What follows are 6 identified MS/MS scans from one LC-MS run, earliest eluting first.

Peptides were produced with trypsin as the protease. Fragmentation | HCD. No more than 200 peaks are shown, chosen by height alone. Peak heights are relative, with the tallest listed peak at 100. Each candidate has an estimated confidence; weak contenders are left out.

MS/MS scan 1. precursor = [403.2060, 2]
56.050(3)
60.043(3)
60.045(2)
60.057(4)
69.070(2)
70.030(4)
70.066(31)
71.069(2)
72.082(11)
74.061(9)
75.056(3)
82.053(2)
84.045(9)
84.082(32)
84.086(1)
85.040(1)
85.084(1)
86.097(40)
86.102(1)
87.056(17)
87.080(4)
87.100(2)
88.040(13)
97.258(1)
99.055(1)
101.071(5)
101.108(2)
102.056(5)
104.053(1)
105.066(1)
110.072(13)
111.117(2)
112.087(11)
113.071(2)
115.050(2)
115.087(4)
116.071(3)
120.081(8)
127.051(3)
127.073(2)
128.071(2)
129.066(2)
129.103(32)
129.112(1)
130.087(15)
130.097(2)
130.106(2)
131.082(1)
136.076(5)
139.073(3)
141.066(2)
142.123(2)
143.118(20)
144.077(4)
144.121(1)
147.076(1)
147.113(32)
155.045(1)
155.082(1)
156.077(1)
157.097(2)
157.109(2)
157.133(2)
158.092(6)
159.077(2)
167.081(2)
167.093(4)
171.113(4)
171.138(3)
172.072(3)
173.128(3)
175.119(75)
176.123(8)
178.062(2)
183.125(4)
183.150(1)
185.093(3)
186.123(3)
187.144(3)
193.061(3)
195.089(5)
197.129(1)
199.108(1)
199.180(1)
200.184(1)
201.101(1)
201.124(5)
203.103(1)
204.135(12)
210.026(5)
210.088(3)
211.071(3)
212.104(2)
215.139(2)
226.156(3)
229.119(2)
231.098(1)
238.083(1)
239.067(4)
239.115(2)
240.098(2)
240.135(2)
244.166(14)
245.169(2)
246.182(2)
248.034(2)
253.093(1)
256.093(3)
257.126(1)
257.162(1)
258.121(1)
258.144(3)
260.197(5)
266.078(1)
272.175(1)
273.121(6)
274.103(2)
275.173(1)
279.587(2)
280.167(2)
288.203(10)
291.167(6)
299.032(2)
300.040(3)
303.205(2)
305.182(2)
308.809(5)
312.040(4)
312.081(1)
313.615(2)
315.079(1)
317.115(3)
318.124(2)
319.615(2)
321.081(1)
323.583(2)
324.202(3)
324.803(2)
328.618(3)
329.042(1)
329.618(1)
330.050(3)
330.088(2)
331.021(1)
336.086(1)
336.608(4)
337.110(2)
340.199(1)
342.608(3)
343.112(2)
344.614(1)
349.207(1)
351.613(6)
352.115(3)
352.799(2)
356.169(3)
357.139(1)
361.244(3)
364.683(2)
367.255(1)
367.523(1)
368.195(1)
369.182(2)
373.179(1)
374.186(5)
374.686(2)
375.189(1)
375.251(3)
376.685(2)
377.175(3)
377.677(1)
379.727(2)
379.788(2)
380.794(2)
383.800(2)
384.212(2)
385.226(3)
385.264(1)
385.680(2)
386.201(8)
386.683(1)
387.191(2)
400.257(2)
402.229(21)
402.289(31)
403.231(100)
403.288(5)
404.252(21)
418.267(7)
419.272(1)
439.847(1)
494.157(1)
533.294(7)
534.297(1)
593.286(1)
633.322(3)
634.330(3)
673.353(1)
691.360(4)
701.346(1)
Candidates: {"NGTDGTIK": "99%"}
Error: -0.4 ppm
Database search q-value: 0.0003
Stretches of unproven order: none
Peak labels:
- imm. T, 74.061
- imm. K-17, 84.082
- imm. K-17 13C, 85.084
- imm. L/I, 86.097
- a1, 87.056
- imm. D, 88.040
- imm. K, 101.108
- y1-18, 129.103
- y1-17, 130.087
- a2, 144.077
- y1, 147.113
- b2-17, 155.045
- b2, 172.072
- y4-17^2+, 201.124
- b3-17, 256.093
- y5-18^2+, 258.144
- y2, 260.197
- b3, 273.121
- int. GTD, 274.103
- y3, 361.244
- int. DGTI, 387.191
- y4-18, 400.257
- y4, 418.267
- y4 13C, 419.272
- y5, 533.294
- y5 13C, 534.297
- y7-18, 673.353
- y7, 691.360

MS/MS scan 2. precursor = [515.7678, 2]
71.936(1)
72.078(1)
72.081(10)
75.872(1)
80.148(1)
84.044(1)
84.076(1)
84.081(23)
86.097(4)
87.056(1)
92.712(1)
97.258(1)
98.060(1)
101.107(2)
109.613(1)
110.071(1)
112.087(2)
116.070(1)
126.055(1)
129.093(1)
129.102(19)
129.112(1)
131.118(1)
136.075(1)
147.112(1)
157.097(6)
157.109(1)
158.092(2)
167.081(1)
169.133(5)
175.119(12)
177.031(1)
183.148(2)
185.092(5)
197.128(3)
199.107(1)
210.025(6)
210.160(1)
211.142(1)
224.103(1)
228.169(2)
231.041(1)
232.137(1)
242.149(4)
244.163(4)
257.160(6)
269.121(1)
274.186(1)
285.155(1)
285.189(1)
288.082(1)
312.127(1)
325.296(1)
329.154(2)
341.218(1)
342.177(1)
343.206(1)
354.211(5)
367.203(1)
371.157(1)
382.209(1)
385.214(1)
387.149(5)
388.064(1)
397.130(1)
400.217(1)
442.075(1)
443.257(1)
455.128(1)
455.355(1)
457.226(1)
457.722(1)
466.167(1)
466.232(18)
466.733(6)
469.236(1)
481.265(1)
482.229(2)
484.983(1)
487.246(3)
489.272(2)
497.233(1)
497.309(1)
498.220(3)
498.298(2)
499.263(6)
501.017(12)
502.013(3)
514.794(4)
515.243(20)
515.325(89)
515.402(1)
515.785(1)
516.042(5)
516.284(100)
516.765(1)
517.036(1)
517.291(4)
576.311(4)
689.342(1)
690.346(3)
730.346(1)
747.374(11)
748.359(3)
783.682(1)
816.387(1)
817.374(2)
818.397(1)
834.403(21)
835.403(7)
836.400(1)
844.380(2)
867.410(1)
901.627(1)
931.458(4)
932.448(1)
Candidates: {"VPSGNSSQVR": "99%"}
Error: +0.7 ppm
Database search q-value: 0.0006
Stretches of unproven order: S7-Q8
Peak labels:
- imm. V, 72.081
- imm. Q-17, 84.044
- imm. N, 87.056
- imm. R-17, 112.087
- imm. R, 129.112
- y1-18, 157.109
- y1-17, 158.092
- a2, 169.133
- y1, 175.119
- b2, 197.128
- y2-17, 257.160
- y2, 274.186
- y3-17, 385.214
- y9-18^2+, 457.226
- y9-17^2+, 457.722
- y9^2+, 466.232
- y9^2+ 13C, 466.733
- y4, 489.272
- y5, 576.311
- y6, 690.346
- y7-17, 730.346
- y7, 747.374
- y8-18, 816.387
- y8-17, 817.374
- y8, 834.403
- y8 13C, 835.403
- y8 13C2, 836.400
- y9, 931.458

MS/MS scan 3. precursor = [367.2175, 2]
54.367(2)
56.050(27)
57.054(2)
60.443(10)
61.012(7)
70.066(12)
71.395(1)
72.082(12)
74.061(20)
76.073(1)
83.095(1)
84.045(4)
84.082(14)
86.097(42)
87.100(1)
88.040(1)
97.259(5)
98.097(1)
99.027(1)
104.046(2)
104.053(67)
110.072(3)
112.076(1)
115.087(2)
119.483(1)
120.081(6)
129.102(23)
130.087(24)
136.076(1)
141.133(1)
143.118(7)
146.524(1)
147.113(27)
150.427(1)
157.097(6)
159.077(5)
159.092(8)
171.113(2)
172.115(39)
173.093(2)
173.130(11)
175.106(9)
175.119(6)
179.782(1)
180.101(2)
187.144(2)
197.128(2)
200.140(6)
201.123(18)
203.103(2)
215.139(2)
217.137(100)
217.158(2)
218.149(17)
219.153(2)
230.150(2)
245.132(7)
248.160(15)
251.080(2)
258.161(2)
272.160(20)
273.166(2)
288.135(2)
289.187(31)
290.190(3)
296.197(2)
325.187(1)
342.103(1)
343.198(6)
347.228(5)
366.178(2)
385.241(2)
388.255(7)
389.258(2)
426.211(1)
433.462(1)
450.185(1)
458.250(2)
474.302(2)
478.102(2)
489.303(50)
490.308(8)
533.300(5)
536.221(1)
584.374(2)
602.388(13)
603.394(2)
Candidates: {"MITVAAK": "98%"}
Error: +0.1 ppm
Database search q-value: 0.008
Stretches of unproven order: none
Peak labels:
- imm. V, 72.082
- imm. T, 74.061
- imm. K-17, 84.082
- imm. L/I, 86.097
- imm. L/I 13C, 87.100
- imm. M, 104.053
- y1-18, 129.102
- y1-17, 130.087
- int. VA-28, 143.118
- y1, 147.113
- int. VA, 171.113
- int. IT-28, 187.144
- int. IT-18, 197.128
- y2-18, 200.140
- y2-17, 201.123
- int. IT, 215.139
- a2, 217.137
- y2, 218.149
- y2 13C, 219.153
- b2, 245.132
- y3-17, 272.160
- y3, 289.187
- y3 13C, 290.190
- int. TVAA, 343.198
- int. ITVA, 385.241
- y4, 388.255
- y4 13C, 389.258
- y5, 489.303
- y5 13C, 490.308
- y6-18, 584.374
- y6, 602.388
- y6 13C, 603.394

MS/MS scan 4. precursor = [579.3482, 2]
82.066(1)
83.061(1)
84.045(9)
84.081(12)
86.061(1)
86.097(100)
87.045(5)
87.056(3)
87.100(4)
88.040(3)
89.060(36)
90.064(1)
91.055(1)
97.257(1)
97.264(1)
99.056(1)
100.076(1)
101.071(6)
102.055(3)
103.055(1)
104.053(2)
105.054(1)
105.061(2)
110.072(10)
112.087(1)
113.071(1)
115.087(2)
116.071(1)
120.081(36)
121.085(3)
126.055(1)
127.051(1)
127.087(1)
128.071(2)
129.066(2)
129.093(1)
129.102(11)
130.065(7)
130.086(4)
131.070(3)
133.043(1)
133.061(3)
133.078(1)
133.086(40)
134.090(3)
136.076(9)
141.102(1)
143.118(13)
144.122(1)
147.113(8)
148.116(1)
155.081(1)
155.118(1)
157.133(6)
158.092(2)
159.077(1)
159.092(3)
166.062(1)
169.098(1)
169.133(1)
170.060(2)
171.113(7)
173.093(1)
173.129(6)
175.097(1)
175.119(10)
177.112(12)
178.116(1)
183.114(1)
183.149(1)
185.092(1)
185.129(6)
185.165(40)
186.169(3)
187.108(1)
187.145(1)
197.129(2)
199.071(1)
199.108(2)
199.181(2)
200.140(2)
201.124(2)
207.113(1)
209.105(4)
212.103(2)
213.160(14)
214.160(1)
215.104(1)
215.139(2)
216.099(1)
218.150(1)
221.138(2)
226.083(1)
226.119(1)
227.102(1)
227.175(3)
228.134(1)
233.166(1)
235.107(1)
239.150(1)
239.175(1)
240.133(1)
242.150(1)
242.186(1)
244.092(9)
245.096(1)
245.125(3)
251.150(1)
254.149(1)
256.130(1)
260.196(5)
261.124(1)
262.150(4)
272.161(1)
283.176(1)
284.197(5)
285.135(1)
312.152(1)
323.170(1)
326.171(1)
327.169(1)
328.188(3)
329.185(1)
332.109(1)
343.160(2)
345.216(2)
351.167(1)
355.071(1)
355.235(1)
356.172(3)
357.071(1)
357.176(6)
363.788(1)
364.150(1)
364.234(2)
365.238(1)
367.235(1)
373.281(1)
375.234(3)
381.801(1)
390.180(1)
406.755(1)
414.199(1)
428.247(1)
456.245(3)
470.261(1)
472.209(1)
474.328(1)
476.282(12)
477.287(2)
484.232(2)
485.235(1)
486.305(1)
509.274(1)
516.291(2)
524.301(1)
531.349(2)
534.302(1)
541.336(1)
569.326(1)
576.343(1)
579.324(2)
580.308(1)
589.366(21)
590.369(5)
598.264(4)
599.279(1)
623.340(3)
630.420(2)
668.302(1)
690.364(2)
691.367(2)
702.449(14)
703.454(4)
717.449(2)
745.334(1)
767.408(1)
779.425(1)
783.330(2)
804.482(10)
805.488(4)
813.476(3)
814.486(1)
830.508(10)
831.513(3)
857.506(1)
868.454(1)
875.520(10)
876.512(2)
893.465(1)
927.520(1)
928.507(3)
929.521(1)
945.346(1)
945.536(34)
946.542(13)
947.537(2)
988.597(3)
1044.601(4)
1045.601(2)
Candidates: {"LVDQLLTLSR": "99%"}
Error: +0.2 ppm
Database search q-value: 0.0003
Stretches of unproven order: none
Peak labels:
- imm. Q-17, 84.045
- imm. L/I, 86.097
- imm. L/I 13C, 87.100
- imm. D, 88.040
- imm. Q, 101.071
- imm. R-17, 112.087
- y1-17, 158.092
- int. LS-28, 173.129
- y1, 175.119
- int. LS-18, 183.114
- a2, 185.165
- a2 13C, 186.169
- int. VD-28, 187.108
- int. LT-28, 187.145
- int. LT-18, 197.129
- int. LL-28, 199.181
- int. LS, 201.124
- b2, 213.160
- b2 13C, 214.160
- int. VD, 215.104
- int. LT, 215.139
- int. DQ-28, 216.099
- int. LL, 227.175
- int. QL, 242.150
- int. DQ, 244.092
- int. DQ 13C, 245.096
- y2-17, 245.125
- y2, 262.150
- b3, 328.188
- int. VDQ, 343.160
- int. QLL, 355.235
- int. DQL, 357.176
- y3, 375.234
- y7-18^2+, 406.755
- a4, 428.247
- b4, 456.245
- int. DQLL, 470.261
- y4, 476.282
- y4 13C, 477.287
- a5, 541.336
- b5, 569.326
- y5, 589.366
- y5 13C, 590.369
- y6, 702.449
- y6 13C, 703.454
- y7-17, 813.476
- y7-17 13C, 814.486
- y7, 830.508
- y7 13C, 831.513
- y8-18, 927.520
- y8-17, 928.507
- y8, 945.536
- y8 13C, 946.542
- y8 13C2, 947.537
- y9, 1044.601
- y9 13C, 1045.601

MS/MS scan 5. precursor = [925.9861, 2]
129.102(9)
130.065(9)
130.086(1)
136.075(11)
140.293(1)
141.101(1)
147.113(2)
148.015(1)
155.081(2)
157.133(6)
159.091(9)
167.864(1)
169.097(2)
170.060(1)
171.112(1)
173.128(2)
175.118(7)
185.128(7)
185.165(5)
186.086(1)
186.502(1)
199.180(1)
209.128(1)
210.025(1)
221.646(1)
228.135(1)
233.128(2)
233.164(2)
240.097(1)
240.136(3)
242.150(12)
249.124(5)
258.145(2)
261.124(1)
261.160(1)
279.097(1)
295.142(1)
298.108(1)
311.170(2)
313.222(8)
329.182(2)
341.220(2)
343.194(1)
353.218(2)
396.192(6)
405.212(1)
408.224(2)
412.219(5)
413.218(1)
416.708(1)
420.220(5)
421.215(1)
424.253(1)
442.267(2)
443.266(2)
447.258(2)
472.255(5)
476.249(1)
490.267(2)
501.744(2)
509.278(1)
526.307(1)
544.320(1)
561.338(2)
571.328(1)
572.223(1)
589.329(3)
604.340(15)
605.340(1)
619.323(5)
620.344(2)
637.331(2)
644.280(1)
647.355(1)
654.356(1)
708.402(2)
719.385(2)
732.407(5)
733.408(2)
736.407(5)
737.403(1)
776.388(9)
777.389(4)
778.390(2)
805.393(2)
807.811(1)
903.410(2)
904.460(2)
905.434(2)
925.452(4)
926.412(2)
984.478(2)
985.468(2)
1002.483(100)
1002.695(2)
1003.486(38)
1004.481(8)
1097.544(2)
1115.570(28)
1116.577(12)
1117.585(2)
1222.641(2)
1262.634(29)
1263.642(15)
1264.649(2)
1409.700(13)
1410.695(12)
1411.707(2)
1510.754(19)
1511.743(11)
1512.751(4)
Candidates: {"ALGVTFFLPEGDAISASR": "99%"}
Error: +0.1 ppm
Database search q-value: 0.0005
Stretches of unproven order: A1-L2, G11-D12, A13-I14, S15-S17
Peak labels:
- a2, 157.133
- int. LG, 171.112
- y1, 175.118
- b2, 185.128
- int. FL-28, 233.164
- int. GVT-18, 240.136
- b3, 242.150
- int. TF, 249.124
- int. GVT, 258.145
- int. FL, 261.160
- int. FF, 295.142
- a4, 313.222
- b4, 341.220
- int. TFF, 396.192
- int. GVTF, 405.212
- y4, 420.220
- b5-18, 424.253
- b5, 442.267
- y10^2+, 501.744
- int. TFFL, 509.278
- a6, 561.338
- b6-18, 571.328
- b6, 589.329
- y6, 604.340
- y6 13C, 605.340
- b7, 736.407
- y8, 776.388
- y8 13C, 777.389
- y8 13C2, 778.390
- y9, 905.434
- y10-18, 984.478
- y10-17, 985.468
- y10, 1002.483
- y10 13C, 1003.486
- y10 13C2, 1004.481
- y11-18, 1097.544
- y11, 1115.570
- y11 13C, 1116.577
- y11 13C2, 1117.585
- y12, 1262.634
- y12 13C, 1263.642
- y12 13C2, 1264.649
- y13, 1409.700
- y13 13C, 1410.695
- y13 13C2, 1411.707
- y14, 1510.754

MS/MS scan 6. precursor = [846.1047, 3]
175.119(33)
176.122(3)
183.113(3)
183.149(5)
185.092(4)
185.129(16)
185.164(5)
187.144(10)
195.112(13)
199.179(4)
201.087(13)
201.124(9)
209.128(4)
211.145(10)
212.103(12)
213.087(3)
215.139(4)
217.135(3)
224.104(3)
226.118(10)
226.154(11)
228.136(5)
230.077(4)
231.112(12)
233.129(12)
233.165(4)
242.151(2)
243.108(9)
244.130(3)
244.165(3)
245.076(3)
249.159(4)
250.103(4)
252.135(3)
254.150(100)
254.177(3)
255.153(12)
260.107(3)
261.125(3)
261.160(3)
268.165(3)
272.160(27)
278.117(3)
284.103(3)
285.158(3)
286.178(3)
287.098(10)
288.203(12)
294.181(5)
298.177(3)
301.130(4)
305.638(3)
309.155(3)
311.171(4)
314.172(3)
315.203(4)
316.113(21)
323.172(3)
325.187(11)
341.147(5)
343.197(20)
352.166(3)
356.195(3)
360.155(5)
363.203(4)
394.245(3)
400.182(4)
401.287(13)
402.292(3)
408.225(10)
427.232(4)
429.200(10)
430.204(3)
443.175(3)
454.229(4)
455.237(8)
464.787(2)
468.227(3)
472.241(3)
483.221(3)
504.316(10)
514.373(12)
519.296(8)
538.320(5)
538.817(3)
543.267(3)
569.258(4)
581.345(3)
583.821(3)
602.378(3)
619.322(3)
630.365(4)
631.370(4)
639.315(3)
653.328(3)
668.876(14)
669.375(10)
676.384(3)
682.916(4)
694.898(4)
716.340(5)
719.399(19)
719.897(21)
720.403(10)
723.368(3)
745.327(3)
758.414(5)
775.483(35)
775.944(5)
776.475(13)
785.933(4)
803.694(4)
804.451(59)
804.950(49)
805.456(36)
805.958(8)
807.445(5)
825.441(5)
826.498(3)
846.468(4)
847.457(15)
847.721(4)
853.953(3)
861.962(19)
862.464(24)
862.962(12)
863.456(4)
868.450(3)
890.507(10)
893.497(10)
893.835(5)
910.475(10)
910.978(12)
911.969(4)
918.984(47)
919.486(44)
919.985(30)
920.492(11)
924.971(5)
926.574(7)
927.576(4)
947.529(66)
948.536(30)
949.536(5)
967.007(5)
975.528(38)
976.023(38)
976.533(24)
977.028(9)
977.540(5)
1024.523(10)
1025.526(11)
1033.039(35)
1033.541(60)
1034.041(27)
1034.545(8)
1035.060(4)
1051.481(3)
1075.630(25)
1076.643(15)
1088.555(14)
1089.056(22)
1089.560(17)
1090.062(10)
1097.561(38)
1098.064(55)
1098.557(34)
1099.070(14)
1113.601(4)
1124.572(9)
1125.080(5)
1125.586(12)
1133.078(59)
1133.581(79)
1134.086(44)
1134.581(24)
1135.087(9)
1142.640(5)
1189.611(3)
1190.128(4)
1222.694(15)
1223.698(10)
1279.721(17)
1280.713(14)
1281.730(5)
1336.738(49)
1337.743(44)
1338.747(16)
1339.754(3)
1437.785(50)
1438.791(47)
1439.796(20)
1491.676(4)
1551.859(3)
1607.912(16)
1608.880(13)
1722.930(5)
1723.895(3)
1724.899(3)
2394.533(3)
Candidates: {"GTIAEDLNDGLTGGFKGDNFLLIR": "99%"}
Error: -1.8 ppm
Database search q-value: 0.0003
Stretches of unproven order: G1-T2, N19-F20
Peak labels:
- y1, 175.119
- y1 13C, 176.122
- int. IA, 185.129
- int. TI-28, 187.144
- int. AE, 201.087
- int. TI, 215.139
- int. LN, 228.136
- int. ND, 230.077
- int. FL-28, 233.165
- a3, 244.165
- int. ED, 245.076
- b3-18, 254.150
- b3-18 13C, 255.153
- int. FL, 261.160
- int. TIA-18, 268.165
- b3, 272.160
- int. TIA, 286.178
- int. NDG, 287.098
- y2, 288.203
- int. IAE, 314.172
- a4, 315.203
- int. AED, 316.113
- b4-18, 325.187
- b4, 343.197
- int. LNDG, 400.182
- y3, 401.287
- y3 13C, 402.292
- int. IAED, 429.200
- int. IAED 13C, 430.204
- b5-18, 454.229
- b5, 472.241
- y4, 514.373
- y9^2+, 538.320
- y9^2+ 13C, 538.817
- b6-18, 569.258
- y12^2+, 668.876
- y12^2+ 13C, 669.375
- y13^2+, 719.399
- y13^2+ 13C, 719.897
- y13^2+ 13C2, 720.403
- y6, 775.483
- y14^2+, 775.944
- y15^2+, 804.451
- y15^2+ 13C, 804.950
- y15^2+ 13C2, 805.456
- y15^2+ 13C3, 805.958
- y16^2+, 861.962
- y16^2+ 13C, 862.464
- y16^2+ 13C2, 862.962
- y16^2+ 13C3, 863.456
- y7, 890.507
- y17-17^2+, 910.475
- y17-17^2+ 13C, 910.978
- y17^2+, 918.984
- y17^2+ 13C, 919.486
- y17^2+ 13C2, 919.985
- y17^2+ 13C3, 920.492
- y8, 947.529
- y8 13C, 948.536
- y8 13C2, 949.536
- y18-17^2+, 967.007
- y18^2+, 975.528
- y18^2+ 13C, 976.023
- y18^2+ 13C2, 976.533
- y18^2+ 13C3, 977.028
- y19-17^2+, 1024.523
- y19^2+, 1033.039
- y19^2+ 13C, 1033.541
- y19^2+ 13C2, 1034.041
- y19^2+ 13C3, 1034.545
- y9, 1075.630
- y20-18^2+, 1088.555
- y20-17^2+, 1089.056
- y20-17^2+ 13C, 1089.560
- y20-17^2+ 13C2, 1090.062
- y20^2+, 1097.561
- y20^2+ 13C, 1098.064
- y20^2+ 13C2, 1098.557
- y21-17^2+, 1124.572
- y21-17^2+ 13C, 1125.080
- y21-17^2+ 13C2, 1125.586
- y21^2+, 1133.078
- y21^2+ 13C, 1133.581
- y21^2+ 13C2, 1134.086
- y21^2+ 13C3, 1134.581
- y22^2+, 1189.611
- y10, 1222.694
- y10 13C, 1223.698
- y11, 1279.721
- y11 13C, 1280.713
- y12, 1336.738
- y12 13C, 1337.743
- y12 13C2, 1338.747
- y12 13C3, 1339.754
- y13, 1437.785
- y13 13C, 1438.791
- y13 13C2, 1439.796
- y15, 1607.912
- y16, 1722.930